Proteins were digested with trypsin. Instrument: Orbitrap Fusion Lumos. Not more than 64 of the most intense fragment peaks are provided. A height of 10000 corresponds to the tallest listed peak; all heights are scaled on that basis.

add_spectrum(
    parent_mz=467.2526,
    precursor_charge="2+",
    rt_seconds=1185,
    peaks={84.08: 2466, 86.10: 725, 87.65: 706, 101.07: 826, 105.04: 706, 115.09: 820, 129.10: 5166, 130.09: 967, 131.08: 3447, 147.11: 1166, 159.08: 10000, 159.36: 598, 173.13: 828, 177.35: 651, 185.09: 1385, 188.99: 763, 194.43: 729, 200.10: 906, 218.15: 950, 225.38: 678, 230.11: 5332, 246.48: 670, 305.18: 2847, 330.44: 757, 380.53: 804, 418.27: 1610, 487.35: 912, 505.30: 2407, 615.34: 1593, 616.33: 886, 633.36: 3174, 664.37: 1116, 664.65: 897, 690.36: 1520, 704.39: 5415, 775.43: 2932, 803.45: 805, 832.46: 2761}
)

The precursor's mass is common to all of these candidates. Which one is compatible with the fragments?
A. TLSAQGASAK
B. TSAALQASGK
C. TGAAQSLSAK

The peptide is TGAAQSLSAK (C). Count the b and y ions that match: 4 for A, 2 for B and 11 for C.

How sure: very strong
Annotated peaks: b(2) 159.08, y(7) 704.39, b(3) 230.11, y(1)-18 129.10, a(2) 131.08, y(6) 633.36, y(8) 775.43, y(3) 305.18, y(9) 832.46, immonium K-17 84.08, y(5) 505.30, y(4) 418.27, y(6)-18 615.34, y(1) 147.11, y(1)-17 130.09, y(2) 218.15, internal-AQ 200.10, y(6)-17 616.33, immonium Q 101.07, immonium L/I 86.10